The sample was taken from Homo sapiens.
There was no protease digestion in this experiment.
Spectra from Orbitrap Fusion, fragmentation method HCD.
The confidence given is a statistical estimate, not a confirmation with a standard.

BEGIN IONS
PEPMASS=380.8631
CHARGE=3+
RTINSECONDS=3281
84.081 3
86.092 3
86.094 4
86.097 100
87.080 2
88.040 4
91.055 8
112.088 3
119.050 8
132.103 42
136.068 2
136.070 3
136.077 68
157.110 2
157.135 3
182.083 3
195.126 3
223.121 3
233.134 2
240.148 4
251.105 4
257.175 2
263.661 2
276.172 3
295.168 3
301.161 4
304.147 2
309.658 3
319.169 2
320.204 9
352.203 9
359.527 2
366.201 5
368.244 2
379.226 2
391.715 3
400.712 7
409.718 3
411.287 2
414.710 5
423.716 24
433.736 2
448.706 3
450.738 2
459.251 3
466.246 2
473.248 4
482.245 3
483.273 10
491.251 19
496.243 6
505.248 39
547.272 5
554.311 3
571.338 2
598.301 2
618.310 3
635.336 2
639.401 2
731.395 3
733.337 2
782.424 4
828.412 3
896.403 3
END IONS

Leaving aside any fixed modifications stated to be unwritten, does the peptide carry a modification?
Yes, report oxidation on M2.

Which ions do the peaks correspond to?
  132.103 y1+
  295.168 y2+
  304.147 b2+
  547.272 b4+
  618.310 b5+
  309.658 b5++
  731.395 b6+
  366.201 b6++
  423.716 b7++
  505.248 b8++
  240.148 b2-CH4SO+
  368.244 b3-CH4SO+
  483.273 b4-CH4SO+
  554.311 b5-CH4SO+
  782.424 b7-CH4SO+
  828.412 b7-H2O+
  414.710 b7-H2O++
  496.243 b8-H2O++
  84.081 immonium K-NH3
  86.097 immonium L/I
  88.040 immonium D
  112.088 immonium R-NH3
  136.077 immonium Y

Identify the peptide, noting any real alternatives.
RM(ox)KDALDYL 99%

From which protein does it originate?
Antiviral innate immune response receptor RIG-I (RIGI, O95786), residues 559 to 567.

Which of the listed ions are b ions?
b2, b4, b5, b6, b7 and b8.

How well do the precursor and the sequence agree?
The error is +2.6 ppm, given a calculated m/z of 380.8621.

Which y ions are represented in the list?
y1 and y2.